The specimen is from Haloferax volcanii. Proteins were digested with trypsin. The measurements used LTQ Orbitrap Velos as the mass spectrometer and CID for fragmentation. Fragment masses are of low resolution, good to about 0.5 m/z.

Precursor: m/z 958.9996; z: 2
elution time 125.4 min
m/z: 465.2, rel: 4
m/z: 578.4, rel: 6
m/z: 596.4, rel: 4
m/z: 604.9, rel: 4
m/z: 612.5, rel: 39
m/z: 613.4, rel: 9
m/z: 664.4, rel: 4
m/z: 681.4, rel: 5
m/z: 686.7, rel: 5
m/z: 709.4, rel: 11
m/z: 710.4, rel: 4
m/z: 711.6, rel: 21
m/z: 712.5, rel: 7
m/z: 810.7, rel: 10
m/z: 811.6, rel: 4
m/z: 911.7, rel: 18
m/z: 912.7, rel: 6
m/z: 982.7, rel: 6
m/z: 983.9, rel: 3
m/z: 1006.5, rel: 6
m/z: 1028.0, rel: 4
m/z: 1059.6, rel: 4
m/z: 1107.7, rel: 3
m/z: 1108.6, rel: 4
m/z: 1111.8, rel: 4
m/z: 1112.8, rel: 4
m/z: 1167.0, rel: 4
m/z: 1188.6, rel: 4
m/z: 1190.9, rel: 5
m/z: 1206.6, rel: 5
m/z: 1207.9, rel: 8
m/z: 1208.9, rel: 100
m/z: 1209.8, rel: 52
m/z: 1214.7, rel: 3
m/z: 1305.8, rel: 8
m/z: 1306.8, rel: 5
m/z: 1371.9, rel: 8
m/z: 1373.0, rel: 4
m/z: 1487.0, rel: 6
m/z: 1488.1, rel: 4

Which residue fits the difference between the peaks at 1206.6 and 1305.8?
The two peaks differ by 99.2; this matches valine (V), residue mass 99.1.

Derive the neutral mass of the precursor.
The value is 1915.985 Da, the product of (m/z − 1.00728) and 2.

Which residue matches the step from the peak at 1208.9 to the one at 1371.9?
Delta = 163.0; match: tyrosine (Y) (residue mass 163.1).

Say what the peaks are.
- y6, 612.5
- y7, 711.6
- y8, 810.7
- y9, 911.7
- y10, 982.7
- y11, 1111.8
- y12, 1208.9
- y13, 1371.9
- y13^2+, 686.7
- y14, 1487.0
- b5, 709.4
- b8, 1006.5
- b9, 1107.7
- b10, 1206.6
- b11, 1305.8
- y12-H2O, 1190.9
- b10-H2O, 1188.6
- a5, 681.4
- y6 isotope, 613.4
- b5 isotope, 710.4
- y7 isotope, 712.5
- y8 isotope, 811.6
- y9 isotope, 912.7
- y10 isotope, 983.9
- y11 isotope, 1112.8
- y12 isotope, 1209.8
- b11 isotope, 1306.8
- y13 isotope, 1373.0
- y14 isotope, 1488.1

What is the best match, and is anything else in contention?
{"WLMDYPEATVVPIVGAR": "99%"}

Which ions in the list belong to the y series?
y6, y7, y8, y9, y10, y11, y12, y13 and y14.

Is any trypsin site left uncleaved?
Missed sites: 0.